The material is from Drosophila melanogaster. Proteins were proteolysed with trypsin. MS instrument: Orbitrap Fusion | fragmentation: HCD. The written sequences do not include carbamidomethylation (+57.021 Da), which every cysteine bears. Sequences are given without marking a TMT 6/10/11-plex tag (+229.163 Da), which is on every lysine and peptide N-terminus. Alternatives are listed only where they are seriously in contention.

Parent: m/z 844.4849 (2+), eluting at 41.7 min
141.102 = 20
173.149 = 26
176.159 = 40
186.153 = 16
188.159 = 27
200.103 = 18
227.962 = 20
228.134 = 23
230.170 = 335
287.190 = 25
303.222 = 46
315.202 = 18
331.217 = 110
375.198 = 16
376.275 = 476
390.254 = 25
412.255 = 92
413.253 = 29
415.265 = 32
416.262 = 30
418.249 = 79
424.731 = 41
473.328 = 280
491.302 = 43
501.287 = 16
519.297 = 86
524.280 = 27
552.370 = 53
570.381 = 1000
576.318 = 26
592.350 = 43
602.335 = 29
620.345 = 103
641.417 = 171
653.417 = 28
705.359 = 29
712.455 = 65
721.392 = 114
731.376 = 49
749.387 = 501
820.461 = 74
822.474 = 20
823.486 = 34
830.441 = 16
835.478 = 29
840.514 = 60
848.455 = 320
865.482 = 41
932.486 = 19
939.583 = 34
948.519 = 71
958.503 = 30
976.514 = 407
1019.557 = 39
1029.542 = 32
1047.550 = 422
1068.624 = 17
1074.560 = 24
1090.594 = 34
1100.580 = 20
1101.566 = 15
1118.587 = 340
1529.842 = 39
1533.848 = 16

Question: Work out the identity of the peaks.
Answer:
376.275  y1
473.328  y2
570.381  y3
641.417  y4
712.455  y5
840.514  y6
939.583  y7
1068.624  y8
331.217  b1
418.249  b2
519.297  b3
620.345  b4
749.387  b5
848.455  b6
976.514  b7
1047.550  b8
1118.587  b9
552.370  y3-H2O
823.486  y6-NH3
501.287  b3-H2O
602.335  b4-H2O
731.376  b5-H2O
830.441  b6-H2O
958.503  b7-H2O
1029.542  b8-H2O
1100.580  b9-H2O
1101.566  b9-NH3
303.222  a1
390.254  a2
491.302  a3
592.350  a4
721.392  a5
820.461  a6
948.519  a7
1019.557  a8
1090.594  a9
835.478  prec-H2O^2
200.103  internal-QA
228.134  internal-VQ
230.170  whole tag

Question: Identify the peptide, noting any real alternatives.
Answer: TSTTEVQAAPPK
Est. probability: 99%
Runners-up: none found

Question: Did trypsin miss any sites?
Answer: Count: 0.

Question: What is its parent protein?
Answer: Titin (sls, Q9I7U4), residues 4317 to 4328; the same sequence is also encoded elsewhere (other genes: 1).